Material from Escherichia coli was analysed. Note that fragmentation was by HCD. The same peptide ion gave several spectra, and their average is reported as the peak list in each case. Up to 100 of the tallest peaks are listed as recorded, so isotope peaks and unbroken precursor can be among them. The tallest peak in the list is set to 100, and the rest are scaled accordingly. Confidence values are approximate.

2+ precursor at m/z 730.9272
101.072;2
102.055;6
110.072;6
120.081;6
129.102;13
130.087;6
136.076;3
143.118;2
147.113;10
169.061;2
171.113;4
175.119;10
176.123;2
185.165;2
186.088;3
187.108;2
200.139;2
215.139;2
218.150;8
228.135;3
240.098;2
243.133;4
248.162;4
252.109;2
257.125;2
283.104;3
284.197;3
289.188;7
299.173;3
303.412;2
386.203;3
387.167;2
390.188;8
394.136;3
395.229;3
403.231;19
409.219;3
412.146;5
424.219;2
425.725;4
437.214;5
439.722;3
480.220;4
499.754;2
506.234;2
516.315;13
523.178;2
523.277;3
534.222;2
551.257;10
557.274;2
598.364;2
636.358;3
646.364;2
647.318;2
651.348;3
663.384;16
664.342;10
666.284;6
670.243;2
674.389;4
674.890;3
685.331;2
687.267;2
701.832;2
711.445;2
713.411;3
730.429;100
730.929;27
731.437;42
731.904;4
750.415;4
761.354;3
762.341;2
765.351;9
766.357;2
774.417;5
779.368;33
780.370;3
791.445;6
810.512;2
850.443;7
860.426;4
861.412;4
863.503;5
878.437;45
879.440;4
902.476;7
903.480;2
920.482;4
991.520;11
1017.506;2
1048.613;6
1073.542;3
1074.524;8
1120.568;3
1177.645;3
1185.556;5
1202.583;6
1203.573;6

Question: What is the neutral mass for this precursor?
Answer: 1459.840 Da, where the mass equals 2 times (m/z − 1.00728).

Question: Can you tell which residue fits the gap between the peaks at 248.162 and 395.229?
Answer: The spacing of 147.067 matches phenylalanine (F), whose residue mass is 147.068.

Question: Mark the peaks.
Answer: y1 at 147.11, y2 at 248.16, y3 at 395.23, y5 at 651.35, y6 at 750.42, y7 at 863.50, y9 at 1048.61, y10 at 1177.65, y12^2 at 674.39, b2 at 171.11, b3 at 284.20, b6 at 598.36, b7 at 711.45, b8 at 810.51, y1-18 at 129.10, y1-17 at 130.09, a2 at 143.12, parent^2 at 730.93, Q immonium at 101.07, E immonium at 102.06, F immonium at 120.08, y12^2 13C at 674.89, parent^2 13C at 731.44

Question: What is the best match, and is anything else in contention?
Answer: LGLEGKLVQQFTK
ID confidence: firm

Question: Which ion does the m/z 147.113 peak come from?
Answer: The identity of the m/z 147.113 peak is y1: the last residue (K), charge 1+.